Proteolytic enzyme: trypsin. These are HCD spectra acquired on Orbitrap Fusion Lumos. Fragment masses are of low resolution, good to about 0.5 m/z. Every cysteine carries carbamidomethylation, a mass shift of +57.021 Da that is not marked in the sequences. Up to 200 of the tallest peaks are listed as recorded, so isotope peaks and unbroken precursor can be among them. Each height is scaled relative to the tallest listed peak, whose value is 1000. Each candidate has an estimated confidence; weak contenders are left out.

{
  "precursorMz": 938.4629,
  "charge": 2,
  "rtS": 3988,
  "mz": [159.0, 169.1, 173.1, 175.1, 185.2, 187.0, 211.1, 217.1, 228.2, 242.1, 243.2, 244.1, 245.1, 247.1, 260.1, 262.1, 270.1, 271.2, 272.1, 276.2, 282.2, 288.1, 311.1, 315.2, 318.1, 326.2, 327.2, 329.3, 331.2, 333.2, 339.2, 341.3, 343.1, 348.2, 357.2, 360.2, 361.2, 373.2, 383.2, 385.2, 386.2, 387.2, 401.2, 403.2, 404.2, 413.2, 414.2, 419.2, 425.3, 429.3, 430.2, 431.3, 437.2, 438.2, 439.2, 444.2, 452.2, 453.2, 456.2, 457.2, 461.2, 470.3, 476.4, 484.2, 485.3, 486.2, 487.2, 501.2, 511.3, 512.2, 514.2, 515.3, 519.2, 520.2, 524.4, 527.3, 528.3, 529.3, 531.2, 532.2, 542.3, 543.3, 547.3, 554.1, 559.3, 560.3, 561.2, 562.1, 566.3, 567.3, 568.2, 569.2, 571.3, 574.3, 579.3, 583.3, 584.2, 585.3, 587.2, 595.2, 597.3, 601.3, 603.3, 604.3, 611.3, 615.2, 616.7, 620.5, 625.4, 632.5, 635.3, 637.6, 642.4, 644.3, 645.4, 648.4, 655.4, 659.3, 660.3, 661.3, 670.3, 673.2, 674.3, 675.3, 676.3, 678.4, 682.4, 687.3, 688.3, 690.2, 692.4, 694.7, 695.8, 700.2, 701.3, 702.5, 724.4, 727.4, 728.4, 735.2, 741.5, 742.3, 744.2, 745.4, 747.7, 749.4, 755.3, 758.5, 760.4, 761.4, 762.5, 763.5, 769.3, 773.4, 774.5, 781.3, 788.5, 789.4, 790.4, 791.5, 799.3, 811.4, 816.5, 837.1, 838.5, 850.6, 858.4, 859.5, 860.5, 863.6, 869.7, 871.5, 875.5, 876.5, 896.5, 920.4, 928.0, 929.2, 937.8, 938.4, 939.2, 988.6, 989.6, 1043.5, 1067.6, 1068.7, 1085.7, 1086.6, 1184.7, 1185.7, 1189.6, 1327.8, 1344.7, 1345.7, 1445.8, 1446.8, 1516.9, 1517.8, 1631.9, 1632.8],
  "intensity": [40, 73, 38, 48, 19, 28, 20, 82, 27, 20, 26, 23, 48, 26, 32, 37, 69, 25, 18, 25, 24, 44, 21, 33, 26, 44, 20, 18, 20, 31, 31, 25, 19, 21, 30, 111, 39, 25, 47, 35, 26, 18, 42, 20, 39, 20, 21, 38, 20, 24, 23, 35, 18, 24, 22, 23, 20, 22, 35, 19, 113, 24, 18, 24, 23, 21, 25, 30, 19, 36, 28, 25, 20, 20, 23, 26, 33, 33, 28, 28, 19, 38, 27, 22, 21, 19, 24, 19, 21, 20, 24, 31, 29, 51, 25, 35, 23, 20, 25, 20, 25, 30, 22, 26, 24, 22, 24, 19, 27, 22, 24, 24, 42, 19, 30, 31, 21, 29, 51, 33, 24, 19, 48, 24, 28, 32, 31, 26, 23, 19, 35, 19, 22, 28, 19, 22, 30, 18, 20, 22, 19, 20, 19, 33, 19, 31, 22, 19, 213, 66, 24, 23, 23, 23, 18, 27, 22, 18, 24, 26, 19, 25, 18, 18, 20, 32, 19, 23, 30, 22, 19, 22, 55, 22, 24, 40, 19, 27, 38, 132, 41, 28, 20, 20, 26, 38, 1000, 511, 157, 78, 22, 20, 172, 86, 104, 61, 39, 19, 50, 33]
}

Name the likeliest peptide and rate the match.
LMDATCVPLDWIGQTR
Confidence: 99%

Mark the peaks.
| m/z | ion |
|---|---|
| 159.0 | immonium W |
| 175.1 | y(1) |
| 217.1 | a(2) |
| 245.1 | b(2) |
| 276.2 | y(2) |
| 360.2 | b(3) |
| 361.2 | b(3) iso1 |
| 403.2 | a(4) |
| 404.2 | y(3) |
| 413.2 | b(4)-H2O |
| 431.3 | b(4) |
| 444.2 | y(4)-NH3 |
| 461.2 | y(4) |
| 514.2 | b(5)-H2O |
| 574.3 | y(5) |
| 674.3 | b(6)-H2O |
| 675.3 | b(6)-H2O iso1 |
| 692.4 | b(6) |
| 760.4 | y(6) |
| 761.4 | y(6) iso1 |
| 773.4 | b(7)-H2O |
| 875.5 | y(7) |
| 876.5 | y(7) iso1 |
| 988.6 | y(8) |
| 989.6 | y(8) iso1 |
| 1067.6 | y(9)-H2O |
| 1085.7 | y(9) |
| 1086.6 | y(9) iso1 |
| 1184.7 | y(10) |
| 1185.7 | y(10) iso1 |
| 1344.7 | y(11) |
| 1345.7 | y(11) iso1 |
| 1445.8 | y(12) |
| 1446.8 | y(12) iso1 |
| 1516.9 | y(13) |
| 1517.8 | y(13) iso1 |
| 1631.9 | y(14) |
| 1632.8 | y(14) iso1 |

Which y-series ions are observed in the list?
y1, y2, y3, y4, y5, y6, y7, y8, y9, y10, y11, y12, y13 and y14.

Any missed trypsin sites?
Missed sites: 0.

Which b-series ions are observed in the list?
b2, b3, b4 and b6.